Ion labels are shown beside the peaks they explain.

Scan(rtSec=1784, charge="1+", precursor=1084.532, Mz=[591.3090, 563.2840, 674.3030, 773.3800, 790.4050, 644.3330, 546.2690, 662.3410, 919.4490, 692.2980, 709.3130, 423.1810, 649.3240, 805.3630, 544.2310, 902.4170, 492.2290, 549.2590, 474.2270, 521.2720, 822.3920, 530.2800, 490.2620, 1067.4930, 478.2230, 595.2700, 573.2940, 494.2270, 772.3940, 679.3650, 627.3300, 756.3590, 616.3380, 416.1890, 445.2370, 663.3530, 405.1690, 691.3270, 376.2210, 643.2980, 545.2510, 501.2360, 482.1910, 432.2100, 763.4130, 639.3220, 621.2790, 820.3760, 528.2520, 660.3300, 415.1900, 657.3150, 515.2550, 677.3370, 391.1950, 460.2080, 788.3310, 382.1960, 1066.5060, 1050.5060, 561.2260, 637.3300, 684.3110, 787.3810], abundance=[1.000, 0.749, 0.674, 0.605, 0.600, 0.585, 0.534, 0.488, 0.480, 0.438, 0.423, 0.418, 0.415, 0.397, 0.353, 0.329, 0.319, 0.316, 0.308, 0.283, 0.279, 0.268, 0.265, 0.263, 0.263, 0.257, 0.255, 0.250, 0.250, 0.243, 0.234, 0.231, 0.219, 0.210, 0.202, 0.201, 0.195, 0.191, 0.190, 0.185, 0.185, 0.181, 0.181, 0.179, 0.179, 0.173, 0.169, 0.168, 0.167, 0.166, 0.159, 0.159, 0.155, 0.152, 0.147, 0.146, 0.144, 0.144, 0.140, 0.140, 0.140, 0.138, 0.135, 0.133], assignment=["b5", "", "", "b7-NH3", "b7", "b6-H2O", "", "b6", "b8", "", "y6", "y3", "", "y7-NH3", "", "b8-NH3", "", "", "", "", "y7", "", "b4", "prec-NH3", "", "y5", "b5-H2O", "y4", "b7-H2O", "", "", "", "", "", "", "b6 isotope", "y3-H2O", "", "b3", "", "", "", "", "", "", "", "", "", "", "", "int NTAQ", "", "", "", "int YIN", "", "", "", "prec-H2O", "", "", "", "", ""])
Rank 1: VYINTAQEF, probability 0.99
Modifications: none
Theoretical neutral mass: 1083.5237 Da
Explained intensity: 45%
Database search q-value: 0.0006
From protein: Deoxyhypusine synthase (DHPS, P49366)
Location: 304-312
Measured neutral mass: 1083.525 Da
Order taken from the database: V1-Y2

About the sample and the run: Material from Homo sapiens was analysed. Experimental condition: material: pleural effusion cells; clinical group: epithelioid malignant pleural mesothelioma; extract: HLA class I peptides (W6/32 immunoprecipitation). Digestion enzyme: none used. Data were collected on Bruker Daltonics timsTOF series.